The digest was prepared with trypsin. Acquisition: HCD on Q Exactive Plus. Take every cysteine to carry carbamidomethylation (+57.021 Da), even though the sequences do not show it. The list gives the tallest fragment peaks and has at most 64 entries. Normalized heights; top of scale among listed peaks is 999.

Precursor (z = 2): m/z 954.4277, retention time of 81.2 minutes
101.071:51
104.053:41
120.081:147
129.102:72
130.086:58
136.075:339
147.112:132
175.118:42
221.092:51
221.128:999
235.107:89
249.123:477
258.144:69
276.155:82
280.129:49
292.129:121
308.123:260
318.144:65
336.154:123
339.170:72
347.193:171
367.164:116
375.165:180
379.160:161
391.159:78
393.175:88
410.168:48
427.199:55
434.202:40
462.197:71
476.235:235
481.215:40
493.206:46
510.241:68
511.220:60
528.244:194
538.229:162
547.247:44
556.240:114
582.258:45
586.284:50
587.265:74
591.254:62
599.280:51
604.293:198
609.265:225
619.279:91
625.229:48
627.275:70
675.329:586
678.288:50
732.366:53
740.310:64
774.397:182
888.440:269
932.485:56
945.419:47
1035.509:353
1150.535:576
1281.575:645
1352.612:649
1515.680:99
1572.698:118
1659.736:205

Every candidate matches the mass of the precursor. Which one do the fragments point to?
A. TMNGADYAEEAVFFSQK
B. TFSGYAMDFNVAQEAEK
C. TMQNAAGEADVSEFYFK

Choice B (TFSGYAMDFNVAQEAEK).

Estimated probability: 0.99
Peaks accounted for: Imm-Q at 101.07; Imm-M at 104.05; Imm-F at 120.08; y1-H2O at 129.10; y1-NH3 at 130.09; Imm-Y at 136.08; y1 at 147.11; int. GY at 221.09; a2 at 221.13; int. FS at 235.11; b2 at 249.12; y2-H2O at 258.14; y2 at 276.16; int. FSG at 292.13; int. SGY at 308.12; b3-H2O at 318.14; b3 at 336.15; y3 at 347.19; b4-H2O at 375.17; int. SGYA at 379.16; b4 at 393.18; y4 at 476.24; a5 at 528.24; b5-H2O at 538.23; b5 at 556.24; y5-H2O at 586.28; y5-NH3 at 587.27; a6 at 599.28; y5 at 604.29; b6-H2O at 609.27; b6 at 627.28; y6 at 675.33; b7-H2O at 740.31; y7 at 774.40; y8 at 888.44; precursor-H2O^2+ at 945.42; y9 at 1035.51; y10 at 1150.54; y11 at 1281.58; y12 at 1352.61; y13 at 1515.68; y14 at 1572.70; y15 at 1659.74